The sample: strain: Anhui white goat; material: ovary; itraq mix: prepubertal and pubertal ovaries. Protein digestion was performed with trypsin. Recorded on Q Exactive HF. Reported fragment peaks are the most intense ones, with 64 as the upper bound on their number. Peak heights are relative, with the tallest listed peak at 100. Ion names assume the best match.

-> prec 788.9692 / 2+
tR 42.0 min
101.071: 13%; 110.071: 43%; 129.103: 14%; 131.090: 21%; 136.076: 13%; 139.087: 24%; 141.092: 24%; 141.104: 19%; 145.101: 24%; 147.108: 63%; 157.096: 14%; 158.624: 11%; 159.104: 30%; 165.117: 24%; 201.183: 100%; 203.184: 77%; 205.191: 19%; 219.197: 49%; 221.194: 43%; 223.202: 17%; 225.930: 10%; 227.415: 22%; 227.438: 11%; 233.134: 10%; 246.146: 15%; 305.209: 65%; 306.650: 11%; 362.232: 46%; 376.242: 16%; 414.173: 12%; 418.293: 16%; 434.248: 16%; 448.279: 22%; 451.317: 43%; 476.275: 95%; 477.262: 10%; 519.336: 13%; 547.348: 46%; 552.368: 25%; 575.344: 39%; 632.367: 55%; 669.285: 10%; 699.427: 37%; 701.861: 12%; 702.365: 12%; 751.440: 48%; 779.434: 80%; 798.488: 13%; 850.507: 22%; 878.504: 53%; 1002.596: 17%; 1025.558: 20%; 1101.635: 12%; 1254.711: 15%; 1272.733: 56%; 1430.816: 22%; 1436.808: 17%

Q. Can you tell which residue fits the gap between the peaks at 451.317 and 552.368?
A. The two peaks differ by 101.051; this matches threonine (T), residue mass 101.048.

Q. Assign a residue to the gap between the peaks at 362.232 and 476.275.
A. Peak-to-peak difference 114.043; matches asparagine (N), residue mass 114.043.

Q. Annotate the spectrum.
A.
- y1, 451.317
- y2, 552.368
- y3, 699.427
- y4, 798.488
- y6, 1002.596
- b1, 362.232
- b2, 476.275
- b3, 575.344
- b4, 632.367
- b5, 779.434
- b6, 878.504
- b7, 1025.558
- a2, 448.279
- a3, 547.348
- a5, 751.440
- a6, 850.507
- cleaved tag, 305.209

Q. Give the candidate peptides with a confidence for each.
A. [iTRAQ8plex]-GNVGFVFTK[iTRAQ8plex]
Estimated confidence: firm

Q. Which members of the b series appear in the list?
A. b1, b2, b3, b4, b5, b6 and b7.